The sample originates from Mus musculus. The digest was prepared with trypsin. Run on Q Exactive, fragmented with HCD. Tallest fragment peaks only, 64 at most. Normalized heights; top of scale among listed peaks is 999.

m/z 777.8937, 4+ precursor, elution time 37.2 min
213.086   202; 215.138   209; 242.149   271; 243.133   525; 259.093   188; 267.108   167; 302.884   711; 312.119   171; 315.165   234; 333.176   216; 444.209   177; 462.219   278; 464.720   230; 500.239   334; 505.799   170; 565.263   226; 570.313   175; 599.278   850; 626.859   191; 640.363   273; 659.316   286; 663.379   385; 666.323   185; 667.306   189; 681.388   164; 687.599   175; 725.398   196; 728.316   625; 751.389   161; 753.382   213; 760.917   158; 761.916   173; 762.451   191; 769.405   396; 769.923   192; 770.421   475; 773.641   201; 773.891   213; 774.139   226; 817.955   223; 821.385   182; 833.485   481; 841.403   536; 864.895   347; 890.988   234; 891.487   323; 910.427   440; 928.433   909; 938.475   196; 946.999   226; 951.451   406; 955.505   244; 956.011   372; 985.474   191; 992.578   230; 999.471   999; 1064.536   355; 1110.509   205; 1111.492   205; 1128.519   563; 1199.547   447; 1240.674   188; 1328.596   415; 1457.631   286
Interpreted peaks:
ion	m/z
y3	333.176
y4	462.219
y5	599.278
y6	728.316
y7	841.403
y8	928.433
y8²⁺	464.720
y9	999.471
y9²⁺	500.239
y10	1128.519
y11	1199.547
y12	1328.596
y13	1457.631
y15²⁺	821.385
y16²⁺	864.895
y18²⁺	985.474
b5	640.363
b6	769.405
b8²⁺	505.799
b9²⁺	570.313
b10²⁺	626.859
b13²⁺	769.923
b15²⁺	890.988
b16²⁺	955.505
y3-H2O	315.165
y4-H2O	444.209
y8-H2O	910.427
y10-H2O	1110.509
y10-NH3	1111.492
b6-H2O	751.389
b8-H2O	992.578
b12-H2O²⁺	725.398
b13-H2O²⁺	760.917
b14-NH3²⁺	817.955
b16-NH3²⁺	946.999
precursor-NH3⁴⁺	773.641
internal LE-CO	215.138
internal QL	242.149
internal LE	243.133
internal EE	259.093
internal EH	267.108
precursor-NH3⁴⁺ iso1	773.891
precursor-NH3⁴⁺ iso2	774.139
b15²⁺ iso1	891.487
b16²⁺ iso1	956.011
Best match: [Acetyl]-KQLEVEKLELQSALEEAEASLEHEEGK
Confidence in the match: 0.85
Next best: none of these (prob. 0.15)
Modified residues: acetylation on the N-terminus
Formula: C133H218N34O51
Calculated mass: 3107.5510 Da
Share of listed intensity explained: 73%
From protein: Myosin-6 (Myh6, Q02566)
Residues: 1533-1559
Organism: Mus musculus
Precursor neutral mass: 3107.546 Da
Order not shown by the fragments: K1-V5, K7-L8, E25-K27